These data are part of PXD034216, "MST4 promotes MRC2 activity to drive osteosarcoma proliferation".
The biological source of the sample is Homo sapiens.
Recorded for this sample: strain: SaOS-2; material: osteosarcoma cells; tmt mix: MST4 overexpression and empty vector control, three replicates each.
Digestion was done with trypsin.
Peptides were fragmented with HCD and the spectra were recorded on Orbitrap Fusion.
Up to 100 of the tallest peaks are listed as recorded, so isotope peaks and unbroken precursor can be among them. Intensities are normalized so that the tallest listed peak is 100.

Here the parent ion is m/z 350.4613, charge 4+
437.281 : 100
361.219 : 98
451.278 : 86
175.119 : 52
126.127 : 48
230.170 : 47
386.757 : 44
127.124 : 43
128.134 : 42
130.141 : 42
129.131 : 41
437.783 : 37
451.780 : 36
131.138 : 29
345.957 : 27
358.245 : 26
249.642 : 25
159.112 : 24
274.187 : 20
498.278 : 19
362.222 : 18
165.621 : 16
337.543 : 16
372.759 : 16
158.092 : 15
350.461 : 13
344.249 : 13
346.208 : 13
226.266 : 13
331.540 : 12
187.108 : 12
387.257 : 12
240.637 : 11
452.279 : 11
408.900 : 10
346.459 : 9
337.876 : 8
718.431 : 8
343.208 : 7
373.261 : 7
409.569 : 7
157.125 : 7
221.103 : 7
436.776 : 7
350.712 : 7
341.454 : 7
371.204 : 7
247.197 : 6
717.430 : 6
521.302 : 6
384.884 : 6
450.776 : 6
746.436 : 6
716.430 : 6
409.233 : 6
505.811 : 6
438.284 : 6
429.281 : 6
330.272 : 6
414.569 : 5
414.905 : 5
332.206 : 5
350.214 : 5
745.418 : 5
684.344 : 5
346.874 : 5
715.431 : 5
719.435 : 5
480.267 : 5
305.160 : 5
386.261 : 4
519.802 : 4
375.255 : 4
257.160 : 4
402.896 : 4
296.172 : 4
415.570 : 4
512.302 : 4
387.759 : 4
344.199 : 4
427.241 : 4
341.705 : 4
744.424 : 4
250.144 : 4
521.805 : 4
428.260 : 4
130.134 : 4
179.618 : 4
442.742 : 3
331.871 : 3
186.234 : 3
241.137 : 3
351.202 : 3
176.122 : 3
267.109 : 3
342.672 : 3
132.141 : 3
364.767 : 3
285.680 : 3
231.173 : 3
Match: [TMT6plex]-QK[TMT6plex]GEHSVR [0.99]
PTMs: a TMT 6/10/11-plex tag on the N-terminus and a TMT 6/10/11-plex tag on K2
Chemical formula: C54[13C]8H105N17[15N]2O17
Theoretical neutral mass: 1397.8145 Da
Mass error: +1.1 ppm
Bond coverage: 7 of 7
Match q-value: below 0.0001
Protein match: Supervillin (SVIL, O95425)
Taxon: Homo sapiens
What each peak is: y1 at 175.119; y2 at 274.187; y3 at 361.219; y4 at 498.278; y4 2+ at 249.642; y6 at 684.344; y6 2+ at 342.672; y7 2+ at 521.302; b2 2+ at 358.245; b3 2+ at 386.757; b4 2+ at 451.278; b5 2+ at 519.802; b5 3+ at 346.874; y1-NH3 at 158.092; y2-NH3 at 257.160; y3-H2O at 343.208; y4-H2O at 480.267; y4-H2O 2+ at 240.637; y5-H2O 2+ at 305.160; y7-H2O 2+ at 512.302; parent-H2O 4+ at 345.957; parent 4+ at 350.461; int. SV-CO at 159.112; int. SV at 187.108; int. EH at 267.109; cleaved tag at 230.170; reporter ion at 126.127; reporter ion at 127.124; reporter ion at 128.134; reporter ion at 129.131; reporter ion at 130.134; reporter ion at 130.141; reporter ion at 131.138; reporter ion isotope at 132.141; y1 isotope at 176.122; cleaved tag isotope at 231.173; y4-H2O 2+ isotope at 241.137; y4 2+ isotope at 250.144; parent-H2O 4+ isotope at 346.208; parent-H2O 4+ 2nd isotope at 346.459; parent 4+ isotope at 350.712; y3 isotope at 362.222; b3 2+ isotope at 387.257; b3 2+ 2nd isotope at 387.759; b4 2+ isotope at 451.780; b4 2+ 2nd isotope at 452.279; y7 2+ isotope at 521.805